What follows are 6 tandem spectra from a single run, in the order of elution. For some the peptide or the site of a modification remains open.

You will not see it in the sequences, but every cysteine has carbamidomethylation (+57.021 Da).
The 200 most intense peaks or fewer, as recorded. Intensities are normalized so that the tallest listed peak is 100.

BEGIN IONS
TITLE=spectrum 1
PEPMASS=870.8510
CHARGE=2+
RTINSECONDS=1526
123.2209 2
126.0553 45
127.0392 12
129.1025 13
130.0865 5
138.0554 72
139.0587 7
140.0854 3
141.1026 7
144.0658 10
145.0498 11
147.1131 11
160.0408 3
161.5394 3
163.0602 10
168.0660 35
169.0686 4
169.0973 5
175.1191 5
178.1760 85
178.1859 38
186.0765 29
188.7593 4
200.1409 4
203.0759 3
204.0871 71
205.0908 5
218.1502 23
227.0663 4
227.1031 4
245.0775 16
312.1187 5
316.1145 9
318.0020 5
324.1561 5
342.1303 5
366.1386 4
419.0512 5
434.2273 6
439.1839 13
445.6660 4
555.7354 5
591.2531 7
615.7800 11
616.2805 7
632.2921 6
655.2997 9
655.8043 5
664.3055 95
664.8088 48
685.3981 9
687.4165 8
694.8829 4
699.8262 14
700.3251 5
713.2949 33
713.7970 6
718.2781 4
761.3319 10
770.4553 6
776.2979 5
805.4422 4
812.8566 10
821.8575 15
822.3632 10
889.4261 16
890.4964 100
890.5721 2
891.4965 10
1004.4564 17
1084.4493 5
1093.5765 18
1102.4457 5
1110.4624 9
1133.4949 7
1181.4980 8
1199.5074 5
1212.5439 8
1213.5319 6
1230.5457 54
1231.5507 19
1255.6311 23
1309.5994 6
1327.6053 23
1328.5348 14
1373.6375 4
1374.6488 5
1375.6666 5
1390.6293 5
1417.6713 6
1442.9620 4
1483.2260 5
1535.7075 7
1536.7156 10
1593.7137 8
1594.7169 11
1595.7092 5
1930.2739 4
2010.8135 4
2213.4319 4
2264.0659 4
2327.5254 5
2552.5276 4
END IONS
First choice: EDAPPEDKES[Phospho]ESEAK
ID confidence: probable, 95%
Assignments:
  129.1025 y1-H2O
  130.0865 y1-NH3
  147.1131 y1
  200.1409 y2-H2O
  218.1502 y2
  227.0663 b2-H2O
  245.0775 b2
  316.1145 b3
  324.1561 int(PPE)
  342.1303 int(PED)
  434.2273 y4
  439.1839 int(PPED)
  615.7800 y11-H3PO4²⁺
  616.2805 y11-H3PO4²⁺+i
  632.2921 y6-H3PO4
  664.3055 y12-H3PO4²⁺
  664.8088 y12-H3PO4²⁺+i
  699.8262 y13-H3PO4²⁺
  700.3251 y13-H3PO4²⁺+i
  713.2949 y12²⁺
  713.7970 y12²⁺+i
  761.3319 y7-H3PO4
  821.8575 parent-H3PO4²⁺
  822.3632 parent-H3PO4²⁺+i
  889.4261 y8-H3PO4
  1004.4564 y9-H3PO4
  1133.4949 y10-H3PO4
  1230.5457 y11-H3PO4
  1231.5507 y11-H3PO4+i
  1327.6053 y12-H3PO4
  1328.5348 y11

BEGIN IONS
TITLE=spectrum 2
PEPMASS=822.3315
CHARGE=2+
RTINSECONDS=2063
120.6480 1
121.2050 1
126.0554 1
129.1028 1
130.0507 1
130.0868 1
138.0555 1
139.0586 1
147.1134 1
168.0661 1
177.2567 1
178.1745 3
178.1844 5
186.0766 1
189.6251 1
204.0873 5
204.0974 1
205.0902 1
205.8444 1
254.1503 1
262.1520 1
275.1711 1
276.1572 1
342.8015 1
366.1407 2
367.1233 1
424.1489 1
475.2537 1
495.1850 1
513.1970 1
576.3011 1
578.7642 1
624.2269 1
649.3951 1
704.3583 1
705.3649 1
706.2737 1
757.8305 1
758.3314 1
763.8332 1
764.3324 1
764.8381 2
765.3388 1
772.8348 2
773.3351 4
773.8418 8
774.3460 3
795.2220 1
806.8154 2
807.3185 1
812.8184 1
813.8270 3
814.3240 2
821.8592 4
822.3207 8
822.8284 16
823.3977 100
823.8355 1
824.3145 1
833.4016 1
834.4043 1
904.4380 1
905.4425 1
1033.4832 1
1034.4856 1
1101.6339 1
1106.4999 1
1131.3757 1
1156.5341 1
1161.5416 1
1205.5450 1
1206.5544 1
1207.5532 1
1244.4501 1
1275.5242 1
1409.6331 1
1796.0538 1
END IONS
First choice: ES[Phospho]GEGAEAEGATAEGAK
ID confidence: confident, 98%
Assignments:
  129.1028 y1-H2O
  130.0868 y1-NH3
  147.1134 y1
  275.1711 y3
  475.2537 y5
  513.1970 b6-H3PO4
  576.3011 y6
  704.3583 y8
  705.3649 y8+i
  773.3351 parent-H3PO4²⁺
  833.4016 y9
  834.4043 y9+i
  904.4380 y10
  905.4425 y10+i
  1033.4832 y11
  1034.4856 y11+i
  1161.5416 y13

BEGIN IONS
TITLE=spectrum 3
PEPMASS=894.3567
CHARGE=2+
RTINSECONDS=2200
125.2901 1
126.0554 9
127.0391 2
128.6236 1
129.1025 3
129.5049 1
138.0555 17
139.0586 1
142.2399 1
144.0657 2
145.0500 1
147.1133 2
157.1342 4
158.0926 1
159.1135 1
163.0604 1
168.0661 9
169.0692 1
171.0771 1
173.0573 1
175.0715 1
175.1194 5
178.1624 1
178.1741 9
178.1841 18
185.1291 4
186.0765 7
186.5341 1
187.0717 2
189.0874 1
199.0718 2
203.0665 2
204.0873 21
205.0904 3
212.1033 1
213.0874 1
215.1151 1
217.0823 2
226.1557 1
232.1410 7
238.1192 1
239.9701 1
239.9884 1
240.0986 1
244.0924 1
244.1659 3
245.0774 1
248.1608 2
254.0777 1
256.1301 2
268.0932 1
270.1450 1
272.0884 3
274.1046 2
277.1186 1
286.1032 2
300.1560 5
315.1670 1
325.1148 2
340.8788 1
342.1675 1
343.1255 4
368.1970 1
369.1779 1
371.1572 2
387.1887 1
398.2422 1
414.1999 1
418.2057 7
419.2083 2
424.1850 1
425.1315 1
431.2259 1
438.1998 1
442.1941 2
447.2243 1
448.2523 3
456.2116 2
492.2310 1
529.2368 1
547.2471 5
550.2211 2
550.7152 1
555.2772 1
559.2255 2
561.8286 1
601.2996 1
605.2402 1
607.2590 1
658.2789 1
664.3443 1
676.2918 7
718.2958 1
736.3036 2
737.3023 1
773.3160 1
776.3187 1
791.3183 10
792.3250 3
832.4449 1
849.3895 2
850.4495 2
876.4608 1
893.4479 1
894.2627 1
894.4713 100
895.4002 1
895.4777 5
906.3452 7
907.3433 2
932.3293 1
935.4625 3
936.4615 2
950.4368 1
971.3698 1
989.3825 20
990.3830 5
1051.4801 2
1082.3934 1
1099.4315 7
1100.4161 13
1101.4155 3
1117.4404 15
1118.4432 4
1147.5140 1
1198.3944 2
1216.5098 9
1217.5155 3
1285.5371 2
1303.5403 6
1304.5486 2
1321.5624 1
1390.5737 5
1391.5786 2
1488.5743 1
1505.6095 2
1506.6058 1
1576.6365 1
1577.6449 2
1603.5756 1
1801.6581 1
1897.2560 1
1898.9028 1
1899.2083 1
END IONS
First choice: IADSSVQT[Phospho]DDEEGEGR
ID confidence: confident, 99%
Assignments:
  157.1342 a2
  158.0926 y1-NH3
  175.1194 y1
  185.1291 b2
  215.1151 y2-NH3
  232.1410 y2
  244.0924 int(GEG)
  274.1046 int(ADS)
  300.1560 b3
  315.1670 int(SVQ)
  369.1779 b4-H2O
  387.1887 b4
  418.2057 y4
  419.2083 y4+i
  456.2116 b5-H2O
  529.2368 y5-H2O
  547.2471 y5
  555.2772 b6-H2O
  559.2255 y10-H3PO4²⁺
  658.2789 y6-H2O
  676.2918 y6
  791.3183 y7
  792.3250 y7+i
  906.3452 y8
  907.3433 y8+i
  989.3825 y9-H3PO4
  990.3830 y9-H3PO4+i
  1117.4404 y10-H3PO4
  1118.4432 y10-H3PO4+i
  1198.3944 y10-NH3
  1216.5098 y11-H3PO4
  1217.5155 y11-H3PO4+i
  1303.5403 y12-H3PO4
  1304.5486 y12-H3PO4+i
  1390.5737 y13-H3PO4
  1391.5786 y13-H3PO4+i
  1505.6095 y14-H3PO4
  1506.6058 y14-H3PO4+i
  1576.6365 y15-H3PO4
  1577.6449 y15-H3PO4+i
  1603.5756 y14

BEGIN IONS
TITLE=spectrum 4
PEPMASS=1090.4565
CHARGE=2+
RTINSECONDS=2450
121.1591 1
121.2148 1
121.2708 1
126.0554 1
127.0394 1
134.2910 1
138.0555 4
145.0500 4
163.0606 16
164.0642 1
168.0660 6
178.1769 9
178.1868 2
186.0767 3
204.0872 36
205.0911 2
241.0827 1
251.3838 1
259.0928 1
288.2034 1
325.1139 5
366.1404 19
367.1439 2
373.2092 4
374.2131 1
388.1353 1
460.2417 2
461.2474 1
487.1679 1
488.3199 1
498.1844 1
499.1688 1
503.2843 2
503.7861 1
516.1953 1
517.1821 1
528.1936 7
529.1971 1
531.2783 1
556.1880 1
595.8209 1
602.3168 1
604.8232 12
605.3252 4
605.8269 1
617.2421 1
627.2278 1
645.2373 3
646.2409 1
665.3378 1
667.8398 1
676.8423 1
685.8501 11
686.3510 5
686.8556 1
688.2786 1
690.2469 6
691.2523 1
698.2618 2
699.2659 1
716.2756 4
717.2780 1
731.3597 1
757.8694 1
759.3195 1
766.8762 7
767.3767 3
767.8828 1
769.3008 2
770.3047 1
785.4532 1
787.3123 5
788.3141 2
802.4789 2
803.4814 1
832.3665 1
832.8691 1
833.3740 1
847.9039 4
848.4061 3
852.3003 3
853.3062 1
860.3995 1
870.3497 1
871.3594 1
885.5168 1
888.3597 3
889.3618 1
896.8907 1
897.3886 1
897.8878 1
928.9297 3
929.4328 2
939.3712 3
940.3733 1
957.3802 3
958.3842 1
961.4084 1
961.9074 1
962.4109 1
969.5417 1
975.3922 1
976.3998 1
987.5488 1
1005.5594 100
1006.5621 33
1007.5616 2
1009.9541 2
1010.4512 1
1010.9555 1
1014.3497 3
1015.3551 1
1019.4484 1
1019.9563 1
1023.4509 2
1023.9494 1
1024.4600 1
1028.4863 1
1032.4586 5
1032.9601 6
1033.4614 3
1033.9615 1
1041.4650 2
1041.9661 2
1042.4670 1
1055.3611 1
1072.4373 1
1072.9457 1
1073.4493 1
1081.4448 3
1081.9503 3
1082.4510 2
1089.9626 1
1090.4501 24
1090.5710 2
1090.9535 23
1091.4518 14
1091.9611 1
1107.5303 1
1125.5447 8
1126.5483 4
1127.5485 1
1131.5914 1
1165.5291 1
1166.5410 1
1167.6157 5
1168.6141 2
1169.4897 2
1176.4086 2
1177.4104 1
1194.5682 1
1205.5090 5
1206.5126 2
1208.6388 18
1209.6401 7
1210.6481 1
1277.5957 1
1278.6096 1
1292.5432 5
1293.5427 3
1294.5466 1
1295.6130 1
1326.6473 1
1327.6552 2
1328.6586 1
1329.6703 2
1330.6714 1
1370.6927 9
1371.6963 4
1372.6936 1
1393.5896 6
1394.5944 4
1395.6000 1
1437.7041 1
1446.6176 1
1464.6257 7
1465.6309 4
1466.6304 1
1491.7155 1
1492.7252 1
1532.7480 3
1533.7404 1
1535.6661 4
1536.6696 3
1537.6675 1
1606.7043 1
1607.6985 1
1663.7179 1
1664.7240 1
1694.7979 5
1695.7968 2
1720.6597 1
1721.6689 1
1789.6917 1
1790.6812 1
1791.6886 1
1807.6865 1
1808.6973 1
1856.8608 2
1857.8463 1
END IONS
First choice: EEEEGAAATS[Phospho]PPAEEAASPEK
ID confidence: possible, 40%
Lower-ranked matches: EEEEGAAATSPPAEEAAS[Phospho]PEK (unlikely, 20%)
The doubt is over which residue is modified.
Assignments, taking the likeliest candidate:
  241.0827 b2-H2O
  259.0928 b2
  373.2092 y3
  374.2131 y3+i
  388.1353 b3
  460.2417 y4
  461.2474 y4+i
  499.1688 b4-H2O
  517.1821 b4
  531.2783 y5
  556.1880 b5-H2O
  602.3168 y6
  617.2421 a6
  627.2278 b6-H2O
  645.2373 b6
  646.2409 b6+i
  688.2786 a7
  698.2618 b7-H2O
  699.2659 b7-H2O+i
  716.2756 b7
  717.2780 b7+i
  731.3597 y7
  759.3195 a8
  769.3008 b8-H2O
  770.3047 b8-H2O+i
  787.3123 b8
  788.3141 b8+i
  832.3665 y17²⁺
  832.8691 y17²⁺+i
  833.3740 y17²⁺+2i
  847.9039 y18-H3PO4²⁺
  848.4061 y18-H3PO4²⁺+i
  860.3995 y8
  870.3497 b9-H2O
  871.3594 b9-H2O+i
  888.3597 b9
  889.3618 b9+i
  896.8907 y18²⁺
  897.3886 y18²⁺+i
  897.8878 y18²⁺+2i
  957.3802 b10-H3PO4
  958.3842 b10-H3PO4+i
  961.4084 y19²⁺
  961.9074 y19²⁺+i
  962.4109 y19²⁺+2i
  1028.4863 y10
  1041.4650 parent-H3PO4²⁺
  1041.9661 parent-H3PO4²⁺+i
  1042.4670 parent-H3PO4²⁺+2i
  1055.3611 b10
  1081.4448 parent-H2O²⁺
  1081.9503 parent-H2O²⁺+i
  1082.4510 parent-H2O²⁺+2i
  1090.4501 parent²⁺
  1090.9535 parent²⁺+i
  1091.4518 parent²⁺+2i
  1091.9611 parent²⁺+3i
  1107.5303 y11-H2O
  1125.5447 y11
  1126.5483 y11+i
  1127.5485 y11+2i
  1194.5682 y12-H3PO4
  1292.5432 y12
  1293.5427 y12+i
  1294.5466 y12+2i
  1295.6130 y13-H3PO4
  1393.5896 y13
  1394.5944 y13+i
  1395.6000 y13+2i
  1446.6176 y14-H2O
  1464.6257 y14
  1465.6309 y14+i
  1466.6304 y14+2i
  1535.6661 y15
  1536.6696 y15+i
  1537.6675 y15+2i
  1606.7043 y16
  1607.6985 y16+i
  1663.7179 y17
  1664.7240 y17+i
  1694.7979 y18-H3PO4
  1695.7968 y18-H3PO4+i
  1720.6597 b17
  1721.6689 b17+i
  1789.6917 b18-H2O
  1790.6812 b18-H2O+i
  1791.6886 b18-H2O+2i
  1807.6865 b18
  1808.6973 b18+i

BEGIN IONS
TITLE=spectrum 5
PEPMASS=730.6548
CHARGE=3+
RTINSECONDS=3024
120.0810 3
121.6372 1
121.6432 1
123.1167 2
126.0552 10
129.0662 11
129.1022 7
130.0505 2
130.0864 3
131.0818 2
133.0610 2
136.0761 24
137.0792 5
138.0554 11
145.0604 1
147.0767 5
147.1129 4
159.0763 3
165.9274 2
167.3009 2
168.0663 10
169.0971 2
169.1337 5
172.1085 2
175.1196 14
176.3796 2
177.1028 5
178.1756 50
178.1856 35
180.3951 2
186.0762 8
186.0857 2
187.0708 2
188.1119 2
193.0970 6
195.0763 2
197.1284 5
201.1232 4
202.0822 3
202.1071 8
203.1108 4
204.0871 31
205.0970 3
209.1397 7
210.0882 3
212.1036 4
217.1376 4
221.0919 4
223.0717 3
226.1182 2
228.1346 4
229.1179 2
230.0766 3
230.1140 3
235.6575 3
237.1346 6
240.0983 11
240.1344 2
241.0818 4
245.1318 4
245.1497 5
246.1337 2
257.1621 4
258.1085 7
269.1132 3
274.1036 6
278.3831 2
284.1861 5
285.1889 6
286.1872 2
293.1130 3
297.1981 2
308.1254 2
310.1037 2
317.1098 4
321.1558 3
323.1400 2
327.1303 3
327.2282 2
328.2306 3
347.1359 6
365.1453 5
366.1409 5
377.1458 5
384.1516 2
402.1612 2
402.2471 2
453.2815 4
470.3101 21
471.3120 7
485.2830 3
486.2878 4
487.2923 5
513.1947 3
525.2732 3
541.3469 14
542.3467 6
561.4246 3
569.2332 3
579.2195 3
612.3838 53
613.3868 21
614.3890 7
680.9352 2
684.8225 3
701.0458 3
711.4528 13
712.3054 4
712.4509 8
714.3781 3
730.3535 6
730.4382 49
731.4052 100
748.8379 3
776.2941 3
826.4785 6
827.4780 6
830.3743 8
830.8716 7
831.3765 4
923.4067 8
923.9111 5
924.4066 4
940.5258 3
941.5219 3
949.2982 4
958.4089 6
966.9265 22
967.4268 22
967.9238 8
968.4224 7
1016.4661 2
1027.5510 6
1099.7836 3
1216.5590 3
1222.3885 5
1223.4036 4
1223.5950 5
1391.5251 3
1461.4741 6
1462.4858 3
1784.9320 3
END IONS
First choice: EQSGEYECSASNDVAAPVVR with a sodium ion in place of a proton (+21.982 Da); the site is not settled
ID confidence: probable, 90%
Assignments:
  136.0761 Imm-Y
  137.0792 Imm-Y+i
  175.1196 y1
  230.1140 a2
  235.6575 y4²⁺
  240.0983 b2-H2O
  240.1344 int(AAP)
  241.0818 b2-NH3
  257.1621 y2-NH3
  258.1085 b2
  274.1036 int(SGE)
  317.1098 int(SND)
  327.1303 b3-H2O
  384.1516 b4-H2O
  402.1612 b4
  453.2815 y4-NH3
  470.3101 y4
  471.3120 y4+i
  513.1947 b5-H2O
  541.3469 y5
  542.3467 y5+i
  612.3838 y6
  613.3868 y6+i
  614.3890 y6+2i
  711.4528 y7
  712.4509 y7+i
  748.8379 y14²⁺
  826.4785 y8
  827.4780 y8+i
  830.3743 y15²⁺
  830.8716 y15²⁺+i
  831.3765 y15²⁺+2i
  923.4067 y17²⁺
  923.9111 y17²⁺+i
  924.4066 y17²⁺+2i
  940.5258 y9
  941.5219 y9+i
  958.4089 y18-NH3²⁺
  966.9265 y18²⁺
  967.4268 y18²⁺+i
  967.9238 y18²⁺+2i
  968.4224 y18²⁺+3i
  1027.5510 y10
  1461.4741 b13-H2O
  1462.4858 b13-H2O+i

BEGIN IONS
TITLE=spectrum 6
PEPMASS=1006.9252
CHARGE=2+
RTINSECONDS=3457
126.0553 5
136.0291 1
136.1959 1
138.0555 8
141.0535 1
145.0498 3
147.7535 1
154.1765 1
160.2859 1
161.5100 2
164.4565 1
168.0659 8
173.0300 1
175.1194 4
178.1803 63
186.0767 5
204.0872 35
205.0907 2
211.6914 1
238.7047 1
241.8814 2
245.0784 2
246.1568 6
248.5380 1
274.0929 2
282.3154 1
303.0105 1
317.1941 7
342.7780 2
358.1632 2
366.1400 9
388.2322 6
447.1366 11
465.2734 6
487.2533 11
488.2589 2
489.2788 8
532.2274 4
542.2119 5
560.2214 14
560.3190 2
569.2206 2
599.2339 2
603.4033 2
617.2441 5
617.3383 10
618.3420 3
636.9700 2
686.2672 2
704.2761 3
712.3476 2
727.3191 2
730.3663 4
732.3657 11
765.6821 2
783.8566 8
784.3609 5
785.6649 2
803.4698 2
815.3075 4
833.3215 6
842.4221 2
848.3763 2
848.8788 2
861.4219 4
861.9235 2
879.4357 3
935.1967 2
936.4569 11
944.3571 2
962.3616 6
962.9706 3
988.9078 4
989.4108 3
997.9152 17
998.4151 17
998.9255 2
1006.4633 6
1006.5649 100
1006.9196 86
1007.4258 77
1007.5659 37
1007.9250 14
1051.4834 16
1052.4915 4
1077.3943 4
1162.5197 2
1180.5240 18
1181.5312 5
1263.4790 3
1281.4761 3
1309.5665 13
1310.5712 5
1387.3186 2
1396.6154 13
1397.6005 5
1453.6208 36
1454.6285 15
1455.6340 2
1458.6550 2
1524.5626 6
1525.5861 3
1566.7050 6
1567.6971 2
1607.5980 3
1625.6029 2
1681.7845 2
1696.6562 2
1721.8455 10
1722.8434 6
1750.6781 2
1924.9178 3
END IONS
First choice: SDDELGSEEDGFDGATAAAR
ID confidence: confident, 99%
Assignments:
  175.1194 y1
  245.0784 int(DE)
  246.1568 y2
  317.1941 y3
  358.1632 int(DEL)
  388.2322 y4
  447.1366 b4
  489.2788 y5
  532.2274 a5
  542.2119 b5-H2O
  560.2214 b5
  560.3190 y6
  599.2339 b6-H2O
  617.2441 b6
  617.3383 y7
  618.3420 y7+i
  686.2672 b7-H2O
  704.2761 b7
  727.3191 y15²⁺
  732.3657 y8
  783.8566 y16²⁺
  784.3609 y16²⁺+i
  815.3075 b8-H2O
  833.3215 b8
  848.3763 y17²⁺
  848.8788 y17²⁺+i
  861.4219 y9-H2O
  879.4357 y9
  936.4569 y10
  944.3571 b9-H2O
  962.3616 b9
  997.9152 parent-H2O²⁺
  998.4151 parent-H2O²⁺+i
  998.9255 parent-H2O²⁺+2i
  1006.9196 parent²⁺
  1007.4258 parent²⁺+i
  1007.9250 parent²⁺+2i
  1051.4834 y11
  1052.4915 y11+i
  1077.3943 b10
  1162.5197 y12-H2O
  1180.5240 y12
  1181.5312 y12+i
  1263.4790 b12-H2O
  1281.4761 b12
  1309.5665 y13
  1310.5712 y13+i
  1396.6154 y14
  1453.6208 y15
  1454.6285 y15+i
  1455.6340 y15+2i
  1524.5626 b15
  1566.7050 y16
  1567.6971 y16+i
  1607.5980 b16-H2O
  1625.6029 b16
  1696.6562 b17

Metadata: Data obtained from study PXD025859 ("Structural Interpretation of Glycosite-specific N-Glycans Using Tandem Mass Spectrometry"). Sample details: organism: Mus musculus; material: brain; treatment: fucosidase. The sample was digested using trypsin. Which instrument and fragmentation? Orbitrap Fusion Lumos and HCD.